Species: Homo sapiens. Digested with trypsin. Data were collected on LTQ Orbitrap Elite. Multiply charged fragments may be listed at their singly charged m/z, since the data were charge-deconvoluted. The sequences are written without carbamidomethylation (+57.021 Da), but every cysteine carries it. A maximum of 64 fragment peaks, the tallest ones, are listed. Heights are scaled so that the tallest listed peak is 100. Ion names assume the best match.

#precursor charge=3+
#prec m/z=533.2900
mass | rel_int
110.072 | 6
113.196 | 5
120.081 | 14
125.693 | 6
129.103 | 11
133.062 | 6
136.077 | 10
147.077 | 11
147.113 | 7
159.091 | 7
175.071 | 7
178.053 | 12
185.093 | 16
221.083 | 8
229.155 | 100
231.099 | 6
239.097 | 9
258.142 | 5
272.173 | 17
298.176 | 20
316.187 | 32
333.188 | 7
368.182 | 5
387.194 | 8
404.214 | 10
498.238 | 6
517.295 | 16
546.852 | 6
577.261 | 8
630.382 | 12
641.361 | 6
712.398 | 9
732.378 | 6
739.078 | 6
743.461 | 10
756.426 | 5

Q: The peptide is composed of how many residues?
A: 15 residues.

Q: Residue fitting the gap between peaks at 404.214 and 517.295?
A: The match is leucine or isoleucine (L/I): gap 113.081, residue mass 113.084.

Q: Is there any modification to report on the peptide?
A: The answer is no.

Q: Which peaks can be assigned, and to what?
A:
y1 147.113
y3 404.214
y4 517.295
y5 630.382
y6 743.461
y11++ 641.361
y13++ 712.398
b2 175.071
y1-H2O 129.103
y2-H2O 258.142
a2 147.077
H immonium 110.072

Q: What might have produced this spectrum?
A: SSAAHTQATLLLQEK
Confidence in the match: 99%
Alternatives: n/a

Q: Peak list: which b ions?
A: b2.

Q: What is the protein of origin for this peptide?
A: Hyaluronan mediated motility receptor (HMMR, O75330), residues 430 to 444.